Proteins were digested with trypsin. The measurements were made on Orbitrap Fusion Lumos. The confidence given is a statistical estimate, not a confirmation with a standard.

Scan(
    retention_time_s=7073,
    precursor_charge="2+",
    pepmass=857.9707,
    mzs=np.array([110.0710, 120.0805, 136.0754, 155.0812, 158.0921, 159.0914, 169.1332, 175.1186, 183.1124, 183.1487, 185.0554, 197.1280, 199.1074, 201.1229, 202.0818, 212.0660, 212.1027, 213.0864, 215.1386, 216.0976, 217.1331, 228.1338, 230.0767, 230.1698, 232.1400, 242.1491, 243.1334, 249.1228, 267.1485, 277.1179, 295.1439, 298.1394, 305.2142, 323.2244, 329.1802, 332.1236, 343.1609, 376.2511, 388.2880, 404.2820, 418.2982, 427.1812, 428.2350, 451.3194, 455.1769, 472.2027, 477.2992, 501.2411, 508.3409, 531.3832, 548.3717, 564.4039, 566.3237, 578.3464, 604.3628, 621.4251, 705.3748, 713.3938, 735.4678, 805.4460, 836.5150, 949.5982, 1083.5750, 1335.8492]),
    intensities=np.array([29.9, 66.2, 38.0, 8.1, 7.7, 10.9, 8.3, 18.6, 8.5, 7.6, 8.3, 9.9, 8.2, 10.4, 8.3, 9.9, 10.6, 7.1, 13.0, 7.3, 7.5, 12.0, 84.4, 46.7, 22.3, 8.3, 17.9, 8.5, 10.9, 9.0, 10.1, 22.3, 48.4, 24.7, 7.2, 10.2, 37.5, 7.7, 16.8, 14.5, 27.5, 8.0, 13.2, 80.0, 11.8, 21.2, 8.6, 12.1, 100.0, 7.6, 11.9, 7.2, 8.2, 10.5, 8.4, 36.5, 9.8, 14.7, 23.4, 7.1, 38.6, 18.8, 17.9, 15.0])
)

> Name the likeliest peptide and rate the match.
DNLEFFLTNLGK[+304.2071] (prob. 99%)

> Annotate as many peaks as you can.
y1+: 451.3194
y2+: 508.3409
y3+: 621.4251
y4+: 735.4678
y5+: 836.5150
y6+: 949.5982
b2+: 230.0767
b3+: 343.1609
b4+: 472.2027
b2-H2O+: 212.0660
b4-NH3+: 455.1769
a2+: 202.0818
LT-H2O internal: 197.1280
LT internal: 215.1386
TN internal: 216.0976
NL internal: 228.1338
LE internal: 243.1334
EF-CO internal: 249.1228
FF-CO internal: 267.1485
EF internal: 277.1179
FF internal: 295.1439
LTN internal: 329.1802
imm(F): 120.0805
whole tag: 305.2142

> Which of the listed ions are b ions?
b2, b3 and b4.

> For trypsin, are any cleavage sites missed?
None.

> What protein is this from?
Fatty acid synthase (Fasn, P19096), residues 791 to 802.

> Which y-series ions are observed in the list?
y1, y2, y3, y4, y5 and y6.